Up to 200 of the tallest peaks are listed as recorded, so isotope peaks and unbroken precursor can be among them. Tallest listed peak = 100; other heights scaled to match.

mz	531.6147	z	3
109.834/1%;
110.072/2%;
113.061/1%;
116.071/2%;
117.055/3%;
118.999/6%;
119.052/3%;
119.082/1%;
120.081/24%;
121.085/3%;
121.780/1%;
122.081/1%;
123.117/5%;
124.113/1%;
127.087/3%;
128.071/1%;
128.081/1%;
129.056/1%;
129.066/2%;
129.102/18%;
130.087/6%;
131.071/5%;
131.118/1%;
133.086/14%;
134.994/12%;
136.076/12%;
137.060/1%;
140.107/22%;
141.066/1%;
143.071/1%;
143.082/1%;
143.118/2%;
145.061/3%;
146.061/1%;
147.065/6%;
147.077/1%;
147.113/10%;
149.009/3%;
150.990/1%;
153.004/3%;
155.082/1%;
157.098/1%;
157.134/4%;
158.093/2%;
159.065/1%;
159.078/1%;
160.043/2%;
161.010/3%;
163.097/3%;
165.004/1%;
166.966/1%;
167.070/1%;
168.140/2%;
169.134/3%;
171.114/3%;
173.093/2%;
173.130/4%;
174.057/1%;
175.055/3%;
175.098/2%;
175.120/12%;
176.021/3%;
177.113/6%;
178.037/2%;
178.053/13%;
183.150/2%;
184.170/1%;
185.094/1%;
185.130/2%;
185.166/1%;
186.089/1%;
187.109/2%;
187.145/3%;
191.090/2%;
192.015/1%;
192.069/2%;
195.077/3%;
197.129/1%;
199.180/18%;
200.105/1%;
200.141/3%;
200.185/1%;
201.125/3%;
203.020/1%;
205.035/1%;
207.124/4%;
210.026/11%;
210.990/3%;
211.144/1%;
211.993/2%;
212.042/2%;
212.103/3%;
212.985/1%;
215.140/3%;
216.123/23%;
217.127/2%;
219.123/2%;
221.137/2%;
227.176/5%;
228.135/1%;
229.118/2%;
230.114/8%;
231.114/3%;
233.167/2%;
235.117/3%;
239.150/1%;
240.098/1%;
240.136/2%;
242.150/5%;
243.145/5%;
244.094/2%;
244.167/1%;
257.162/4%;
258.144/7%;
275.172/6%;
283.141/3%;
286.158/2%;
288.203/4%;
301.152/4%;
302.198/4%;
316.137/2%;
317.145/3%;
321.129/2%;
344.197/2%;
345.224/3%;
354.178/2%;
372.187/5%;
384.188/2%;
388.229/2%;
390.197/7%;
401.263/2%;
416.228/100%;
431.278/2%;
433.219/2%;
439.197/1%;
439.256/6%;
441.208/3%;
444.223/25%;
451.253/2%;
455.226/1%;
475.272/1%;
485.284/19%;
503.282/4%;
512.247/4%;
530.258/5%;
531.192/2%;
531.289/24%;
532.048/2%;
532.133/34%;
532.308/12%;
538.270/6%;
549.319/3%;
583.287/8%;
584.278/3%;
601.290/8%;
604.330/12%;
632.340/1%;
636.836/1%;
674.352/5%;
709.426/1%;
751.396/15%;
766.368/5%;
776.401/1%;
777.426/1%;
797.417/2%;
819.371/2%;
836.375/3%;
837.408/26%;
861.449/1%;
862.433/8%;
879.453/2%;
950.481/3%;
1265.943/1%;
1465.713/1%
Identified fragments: 147.113 y1, 275.172 y2, 390.197 y3, 503.282 y4, 604.330 y5, 751.396 y6, 879.453 y7, 230.114 b2, 301.152 b3, 372.187 b4, 601.290 b7, 129.102 y1-H2O, 130.087 y1-NH3, 257.162 y2-H2O, 258.144 y2-NH3, 861.449 y7-H2O, 862.433 y7-NH3, 212.103 b2-H2O, 283.141 b3-H2O, 354.178 b4-H2O, 441.208 b5-H2O, 512.247 b6-H2O, 583.287 b7-H2O, 584.278 b7-NH3, 120.081 imm. F, 121.085 imm. F M+1
Proposed sequence: TQAASAAIQFTIDQK [very high]
Modified residues: none
Monoisotopic mass: 1591.8206 Da
Share of listed intensity explained: 21%
Cleavages seen: 11 of 14
Source protein: Ribonucleoside-diphosphate reductase large chain 1 (RNR1, P21524)
Position in protein: 745-759
Species: Saccharomyces cerevisiae
Precursor neutral mass: 1591.822 Da

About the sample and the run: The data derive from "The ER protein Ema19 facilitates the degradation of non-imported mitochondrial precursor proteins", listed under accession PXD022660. Species listed for the study: Chlamydomonas reinhardtii and Saccharomyces cerevisiae. The study asks how the ER membrane protein Ema19 affects the fate of mitochondrial precursor proteins that fail to be imported in yeast. Sample details: material: cell lysate; medium: full medium with 2% glucose; extract: GFP-Trap co-immunoprecipitation, on-bead tryptic digest. The digest was prepared with trypsin. MS/MS acquired on Q Exactive HF. Peaks come from MaxQuant's processed lists, in which most multiply charged fragments are given as 1+.